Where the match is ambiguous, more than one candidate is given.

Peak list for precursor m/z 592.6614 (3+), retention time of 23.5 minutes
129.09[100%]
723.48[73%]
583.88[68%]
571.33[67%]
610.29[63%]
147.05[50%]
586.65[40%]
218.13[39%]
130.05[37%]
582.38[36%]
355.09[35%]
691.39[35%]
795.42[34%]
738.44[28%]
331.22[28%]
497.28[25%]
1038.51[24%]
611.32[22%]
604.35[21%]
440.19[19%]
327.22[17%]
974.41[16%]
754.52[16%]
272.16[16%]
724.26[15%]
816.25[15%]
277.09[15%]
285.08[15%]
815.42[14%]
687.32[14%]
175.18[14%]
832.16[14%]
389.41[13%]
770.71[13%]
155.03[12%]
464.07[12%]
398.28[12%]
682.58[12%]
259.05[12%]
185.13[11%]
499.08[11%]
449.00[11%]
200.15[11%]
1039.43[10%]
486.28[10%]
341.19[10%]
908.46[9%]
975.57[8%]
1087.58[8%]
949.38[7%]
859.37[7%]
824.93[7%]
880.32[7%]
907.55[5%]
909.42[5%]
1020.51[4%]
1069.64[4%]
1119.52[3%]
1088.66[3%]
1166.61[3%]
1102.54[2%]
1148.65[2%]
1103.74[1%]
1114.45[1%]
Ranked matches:
1. RGLLGIKGTEM(+15.99)SADIAK, 99%
Modified residues: oxidation on M11 | Calculated mass: 1774.9611 Da | Error: +0.7 ppm | Matched intensity: 56% | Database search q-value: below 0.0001 | Measured neutral mass: 1774.962 Da
Marked peaks: 147.05 y1 | 218.13 y2 | 331.22 y3 | 259.05 y5^2 | 604.35 y6 | 880.32 y8 | 1038.51 y10 | 1166.61 y11 | 583.88 y11^2 | 327.22 b3 | 497.28 b5 | 610.29 b6 | 738.44 b7 | 795.42 b8 | 398.28 b8^2 | 449.00 b9^2 | 723.48 b14^2 | 815.42 b16^2 | 200.15 y2-H2O | 1020.51 y10-H2O | 582.38 a6 | 129.09 a1 or y1-H2O | 611.32 b6+i | 1039.43 y10+i

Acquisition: The proteins were cleaved with trypsin. How were the spectra acquired? On Orbitrap Fusion, using HCD. Fragment tolerance: 0.5 m/z.